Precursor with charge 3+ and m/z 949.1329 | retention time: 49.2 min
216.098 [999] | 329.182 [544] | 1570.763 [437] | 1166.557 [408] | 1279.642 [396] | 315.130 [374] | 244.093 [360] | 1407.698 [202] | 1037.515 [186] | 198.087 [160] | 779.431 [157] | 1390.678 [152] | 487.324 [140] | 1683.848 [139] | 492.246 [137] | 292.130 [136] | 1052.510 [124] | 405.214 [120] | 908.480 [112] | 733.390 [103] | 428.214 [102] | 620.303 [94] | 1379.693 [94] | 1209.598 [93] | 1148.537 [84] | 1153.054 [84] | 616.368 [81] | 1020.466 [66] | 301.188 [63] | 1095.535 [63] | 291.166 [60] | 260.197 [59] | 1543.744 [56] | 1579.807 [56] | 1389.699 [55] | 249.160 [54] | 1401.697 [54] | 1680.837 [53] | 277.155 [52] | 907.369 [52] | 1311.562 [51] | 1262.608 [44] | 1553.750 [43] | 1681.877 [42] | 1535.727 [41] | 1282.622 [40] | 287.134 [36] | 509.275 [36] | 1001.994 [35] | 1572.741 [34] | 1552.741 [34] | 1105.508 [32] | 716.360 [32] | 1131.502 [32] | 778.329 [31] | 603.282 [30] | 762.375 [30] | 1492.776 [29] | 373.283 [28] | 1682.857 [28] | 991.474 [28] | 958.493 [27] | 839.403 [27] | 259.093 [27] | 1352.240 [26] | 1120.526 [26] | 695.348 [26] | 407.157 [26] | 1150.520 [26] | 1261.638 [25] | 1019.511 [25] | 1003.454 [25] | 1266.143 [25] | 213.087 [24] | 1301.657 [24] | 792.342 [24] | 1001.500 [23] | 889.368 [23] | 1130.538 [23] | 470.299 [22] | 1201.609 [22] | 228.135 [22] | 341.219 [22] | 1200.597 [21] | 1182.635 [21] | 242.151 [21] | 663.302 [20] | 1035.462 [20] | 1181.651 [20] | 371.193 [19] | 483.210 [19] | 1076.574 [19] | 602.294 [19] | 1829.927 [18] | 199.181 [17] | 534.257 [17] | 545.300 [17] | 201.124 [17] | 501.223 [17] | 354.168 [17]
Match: [Carbamidomethyl]-DAAIIDSTSSFTSLVLDNVNRYDSGK
Chance of being right: 60%
Not ruled out: D[Carbamidomethyl]AAIIDSTSSFTSLVLDNVNRYDSGK (5%)
Same sequence; the site is what is uncertain.
Neutral mass: 2844.377 Da
Annotation under the best match:
| m/z | ion |
|---|---|
| 216.098 | a2 |
| 244.093 | b2 |
| 287.134 | a3 |
| 291.166 | y3 |
| 315.130 | b3 |
| 428.214 | b4 |
| 839.403 | y7 |
| 1001.500 | y18 2+ |
| 1001.994 | y18 2+ iso1 |
| 1052.510 | y9 |
| 1095.535 | y20 2+ |
| 1150.520 | y10-NH3 |
| 1153.054 | y21 2+ |
| 1200.597 | y22-H2O 2+ |
| 1209.598 | y22 2+ |
| 1262.608 | y11-H2O |
| 1266.143 | y23 2+ |
| 1301.657 | y24 2+ |
| 1379.693 | y12 |
| 1492.776 | y13 |
| 1579.807 | y14 |
| 1680.837 | y15 |

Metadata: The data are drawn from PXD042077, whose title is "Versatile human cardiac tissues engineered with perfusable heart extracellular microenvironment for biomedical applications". Sample: Sus scrofa domesticus. Conditions of this sample: material: decellularized heart extracellular matrix hydrogel. Cleaved with trypsin. Fragment spectra were generated by HCD and measured on Q Exactive HF.